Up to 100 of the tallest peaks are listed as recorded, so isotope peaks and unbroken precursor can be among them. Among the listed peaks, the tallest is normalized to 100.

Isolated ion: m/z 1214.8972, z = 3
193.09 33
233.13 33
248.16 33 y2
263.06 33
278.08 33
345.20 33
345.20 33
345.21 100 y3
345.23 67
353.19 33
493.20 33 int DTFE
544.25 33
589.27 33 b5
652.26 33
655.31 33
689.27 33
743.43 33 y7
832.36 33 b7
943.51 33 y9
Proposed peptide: VM(+15.99)DNIDQPYYGYNAATDTFEDLM(+15.99)EAGIIDPTK (tentative)
Neutral mass: 3641.670 Da

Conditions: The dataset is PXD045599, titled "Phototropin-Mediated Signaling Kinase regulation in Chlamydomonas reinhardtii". The sample was obtained from Chlamydomonas reinhardtii. enzyme=trypsin. These spectra were measured on TripleTOF 5600.